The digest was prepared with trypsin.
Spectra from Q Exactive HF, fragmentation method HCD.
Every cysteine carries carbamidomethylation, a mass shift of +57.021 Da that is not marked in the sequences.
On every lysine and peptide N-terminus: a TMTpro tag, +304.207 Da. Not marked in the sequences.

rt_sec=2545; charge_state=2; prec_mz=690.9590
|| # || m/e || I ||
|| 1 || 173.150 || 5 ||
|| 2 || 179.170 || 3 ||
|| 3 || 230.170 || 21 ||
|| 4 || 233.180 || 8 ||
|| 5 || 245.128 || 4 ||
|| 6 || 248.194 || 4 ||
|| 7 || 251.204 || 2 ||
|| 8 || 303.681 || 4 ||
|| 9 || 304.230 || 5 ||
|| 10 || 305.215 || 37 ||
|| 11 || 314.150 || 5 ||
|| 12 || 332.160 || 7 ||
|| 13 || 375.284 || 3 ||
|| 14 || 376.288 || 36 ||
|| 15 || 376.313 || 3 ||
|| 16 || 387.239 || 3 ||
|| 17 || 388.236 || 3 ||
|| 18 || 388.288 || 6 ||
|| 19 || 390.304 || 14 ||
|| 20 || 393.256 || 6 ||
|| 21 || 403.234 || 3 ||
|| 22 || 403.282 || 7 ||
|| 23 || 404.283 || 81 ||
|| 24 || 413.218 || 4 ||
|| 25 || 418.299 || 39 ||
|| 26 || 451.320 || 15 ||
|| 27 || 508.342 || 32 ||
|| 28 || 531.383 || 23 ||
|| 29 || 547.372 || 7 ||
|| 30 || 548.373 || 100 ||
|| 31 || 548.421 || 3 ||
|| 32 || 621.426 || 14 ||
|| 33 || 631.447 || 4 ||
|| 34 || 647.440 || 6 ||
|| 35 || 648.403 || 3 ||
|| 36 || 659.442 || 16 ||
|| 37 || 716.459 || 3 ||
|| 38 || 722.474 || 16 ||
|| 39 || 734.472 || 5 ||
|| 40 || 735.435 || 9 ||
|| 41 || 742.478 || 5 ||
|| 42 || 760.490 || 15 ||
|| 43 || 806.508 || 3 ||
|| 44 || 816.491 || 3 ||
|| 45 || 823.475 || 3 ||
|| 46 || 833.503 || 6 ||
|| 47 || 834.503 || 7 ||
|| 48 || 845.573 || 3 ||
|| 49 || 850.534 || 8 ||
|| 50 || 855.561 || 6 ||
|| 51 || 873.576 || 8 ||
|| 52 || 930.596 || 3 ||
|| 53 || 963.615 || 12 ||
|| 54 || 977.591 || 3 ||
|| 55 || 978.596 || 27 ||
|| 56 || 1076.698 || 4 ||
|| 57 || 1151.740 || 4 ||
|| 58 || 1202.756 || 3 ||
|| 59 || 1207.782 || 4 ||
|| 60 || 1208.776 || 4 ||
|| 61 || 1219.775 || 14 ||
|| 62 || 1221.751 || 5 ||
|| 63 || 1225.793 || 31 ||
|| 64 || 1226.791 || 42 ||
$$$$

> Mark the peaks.
451.320 → y1 +K
508.342 → y2 +G
621.426 → y3 +I
722.474 → y4 +T
850.534 → y5 +Q
963.615 → y6 +L
418.299 → b1 +L
531.383 → b2 +L
659.442 → b3 +Q
760.490 → b4 +T
873.576 → b5 +I
930.596 → b6 +G
833.503 → y5-17
742.478 → b4-18
855.561 → b5-18
390.304 → a1
631.447 → a3
305.215 → cleaved tag

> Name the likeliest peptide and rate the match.
LLQTIGK, secure, 99%
Likely also present: VPFSVPK (2+), giving y2 548.373, y3 647.440, b3 648.403, y4 734.472, b4 735.435, b5 834.503, y6 978.596